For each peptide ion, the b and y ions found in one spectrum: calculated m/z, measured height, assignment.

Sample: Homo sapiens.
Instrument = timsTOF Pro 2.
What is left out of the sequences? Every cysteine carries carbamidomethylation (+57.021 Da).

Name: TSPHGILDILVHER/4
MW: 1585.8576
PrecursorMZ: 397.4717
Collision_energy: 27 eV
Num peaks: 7
304.162 100 y2
411.211 43 b8^2+
441.220 43 y3
441.246 43 y7^2+
540.289 36 y4
653.373 42 y5
881.484 50 y7

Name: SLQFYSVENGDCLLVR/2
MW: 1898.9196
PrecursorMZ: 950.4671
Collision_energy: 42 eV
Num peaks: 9
476.250 100 b4
726.346 85 b6
832.435 71 y7
946.477 93 y8
1068.500 75 b9
1075.520 94 y9
1174.589 35 y10
1261.620 95 y11
1424.684 37 y12

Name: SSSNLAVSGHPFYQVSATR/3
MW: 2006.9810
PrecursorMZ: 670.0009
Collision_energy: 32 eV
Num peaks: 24
262.103 27 b3
376.146 39 b4
434.236 31 y4
489.230 40 b5
533.304 26 y5
534.777 9 y9^2+
560.267 16 b6
592.788 16 b12^2+
631.817 51 y11^2+
659.336 22 b7
661.363 27 y6
675.333 100 y12^2+
724.868 43 y13^2+
760.386 66 y14^2+
816.928 34 y15^2+
824.426 13 y7
873.950 21 y16^2+
917.442 35 b18^2+
917.466 43 y17^2+
960.982 19 y18^2+
971.495 9 y8
1068.547 33 y9
1205.606 13 y10
1349.660 14 y12

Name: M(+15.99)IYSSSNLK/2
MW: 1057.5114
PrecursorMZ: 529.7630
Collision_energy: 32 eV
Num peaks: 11
260.197 15 y2
261.127 16 b2
374.240 1 y3
424.190 29 b3
461.272 25 y4
511.222 16 b4
548.304 74 y5
598.254 11 b5
635.336 65 y6
798.399 100 y7
911.483 37 y8

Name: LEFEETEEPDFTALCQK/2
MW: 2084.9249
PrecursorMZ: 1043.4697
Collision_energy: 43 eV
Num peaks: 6
435.202 100 y3
519.245 69 b4
548.286 44 y4
878.378 60 b7
1079.519 66 y9
1208.562 5 y10

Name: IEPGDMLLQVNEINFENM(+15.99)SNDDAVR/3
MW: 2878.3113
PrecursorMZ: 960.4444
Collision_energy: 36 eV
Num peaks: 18
345.224 90 y3
462.198 5 y8^2+
583.741 95 y10^2+
657.275 100 y11^2+
714.296 77 y12^2+
756.360 71 b7
776.353 91 y7
869.444 31 b8
892.381 72 y15^2+
923.389 39 y8
941.915 87 y16^2+
997.502 73 b9
1005.945 55 y17^2+
1037.432 54 y9
1096.571 98 b10
1166.474 33 y10
1313.543 45 y11
1319.100 62 y23^2+

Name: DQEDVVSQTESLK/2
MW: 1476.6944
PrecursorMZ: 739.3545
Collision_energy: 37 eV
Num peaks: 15
244.093 31 b2
347.229 9 y3
373.135 25 b3
476.271 27 y4
488.162 64 b4
577.319 35 y5
587.231 69 b5
686.299 20 b6
705.378 12 y6
792.410 100 y7
891.478 62 y8
901.390 9 b8
990.547 38 y9
1105.573 3 y10
1234.616 28 y11

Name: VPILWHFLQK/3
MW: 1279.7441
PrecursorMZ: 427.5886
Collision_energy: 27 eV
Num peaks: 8
388.255 63 y3
429.735 36 y6^2+
535.324 57 y4
542.819 100 y8^2+
591.345 60 y9^2+
672.383 59 y5
858.462 51 y6
971.546 40 y7

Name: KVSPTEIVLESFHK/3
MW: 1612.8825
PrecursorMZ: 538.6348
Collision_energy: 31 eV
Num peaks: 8
427.753 100 b8^2+
513.303 47 b5
551.301 59 y9^2+
642.346 81 b6
755.430 63 b7
760.399 63 y6
854.498 66 b8
859.467 36 y7

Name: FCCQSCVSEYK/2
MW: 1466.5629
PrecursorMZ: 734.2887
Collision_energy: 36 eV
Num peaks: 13
308.106 98 b2
310.176 100 y2
439.219 68 y3
468.137 87 b3
526.251 54 y4
596.196 53 b4
625.319 62 y5
785.350 51 y6
843.258 75 b6
872.382 96 y7
942.327 51 b7
1000.440 56 y8
1160.471 64 y9

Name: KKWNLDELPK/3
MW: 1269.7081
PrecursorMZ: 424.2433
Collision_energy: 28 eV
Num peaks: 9
244.166 70 y2
557.319 52 b4
571.814 61 y9^2+
601.319 100 y5
670.404 54 b5
714.403 11 y6
785.430 53 b6
828.446 29 y7
914.473 35 b7

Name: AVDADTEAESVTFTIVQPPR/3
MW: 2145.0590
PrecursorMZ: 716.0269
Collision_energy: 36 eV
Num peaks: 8
286.140 57 b3
497.283 54 y4
596.352 69 y5
709.436 59 y6
810.483 100 y7
957.552 46 y8
1058.599 51 y9
1157.668 50 y10